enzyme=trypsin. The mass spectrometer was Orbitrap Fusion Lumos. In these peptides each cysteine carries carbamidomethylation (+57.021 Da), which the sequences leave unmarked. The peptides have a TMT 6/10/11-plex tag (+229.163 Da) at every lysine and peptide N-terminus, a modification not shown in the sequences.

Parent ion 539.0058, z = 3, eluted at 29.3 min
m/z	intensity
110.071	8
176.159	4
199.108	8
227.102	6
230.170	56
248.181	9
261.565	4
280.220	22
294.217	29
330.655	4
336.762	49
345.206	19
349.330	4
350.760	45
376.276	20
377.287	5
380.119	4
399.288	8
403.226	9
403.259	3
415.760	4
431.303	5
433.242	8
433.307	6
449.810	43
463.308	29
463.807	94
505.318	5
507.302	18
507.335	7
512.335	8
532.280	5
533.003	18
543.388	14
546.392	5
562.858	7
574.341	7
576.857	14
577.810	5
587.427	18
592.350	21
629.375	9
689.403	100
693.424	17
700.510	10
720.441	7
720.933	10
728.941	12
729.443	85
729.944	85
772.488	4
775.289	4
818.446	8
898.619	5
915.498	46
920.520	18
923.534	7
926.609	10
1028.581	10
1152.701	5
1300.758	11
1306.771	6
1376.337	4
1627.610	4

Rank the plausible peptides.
{"KLPEPESK": "99%"}

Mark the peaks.
376.276 y1
463.308 y2
592.350 y3
689.403 y4
345.206 y4^2+
818.446 y5
915.498 y6
1028.581 y7
587.427 b1
294.217 b1^2+
700.510 b2
350.760 b2^2+
399.288 b3^2+
926.609 b4
463.807 b4^2+
512.335 b5^2+
1152.701 b6
576.857 b6^2+
574.341 y3-H2O
898.619 a4
533.003 parent-H2O^3+
199.108 PE-CO internal
227.102 PE internal
230.170 intact tag

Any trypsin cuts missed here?
1; cleavage was missed after K1.